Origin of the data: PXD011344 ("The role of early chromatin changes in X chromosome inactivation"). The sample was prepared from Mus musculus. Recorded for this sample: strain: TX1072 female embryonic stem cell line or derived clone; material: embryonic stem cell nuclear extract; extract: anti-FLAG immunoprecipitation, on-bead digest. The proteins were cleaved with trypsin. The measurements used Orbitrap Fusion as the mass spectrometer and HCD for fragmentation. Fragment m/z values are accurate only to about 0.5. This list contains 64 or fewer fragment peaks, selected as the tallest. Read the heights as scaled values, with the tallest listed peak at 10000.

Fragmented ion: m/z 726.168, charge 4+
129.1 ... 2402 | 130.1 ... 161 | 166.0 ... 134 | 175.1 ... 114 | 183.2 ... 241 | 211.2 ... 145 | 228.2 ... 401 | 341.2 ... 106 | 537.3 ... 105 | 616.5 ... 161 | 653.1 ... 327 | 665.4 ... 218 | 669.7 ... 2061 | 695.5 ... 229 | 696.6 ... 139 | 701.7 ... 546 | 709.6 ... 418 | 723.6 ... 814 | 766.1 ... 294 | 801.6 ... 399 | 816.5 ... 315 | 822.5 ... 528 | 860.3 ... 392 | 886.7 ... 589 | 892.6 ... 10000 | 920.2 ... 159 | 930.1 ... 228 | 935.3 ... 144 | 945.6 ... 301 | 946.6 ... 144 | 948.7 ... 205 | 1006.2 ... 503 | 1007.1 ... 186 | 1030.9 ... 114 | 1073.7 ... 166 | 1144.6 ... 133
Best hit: VKPLLNSIRHEDELLAKEAELTKVR
Certainty: firm, 98%
Calculated monoisotopic mass: 2900.6447 Da; Cleavages seen: 6 of 24; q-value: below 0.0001; Protein's organism: Mus musculus; Measured neutral mass: 2900.643 Da; Residues the ladder does not order: V1-K2, P3-N6, S7-A16, A19-E20, L21-R25
Fragment annotation: b2 at 228.2, y5 at 616.5, b6 at 665.4, y7 at 816.5, y23+++ at 892.6, y8 at 945.6, y8 iso1 at 946.6, y9 at 1073.7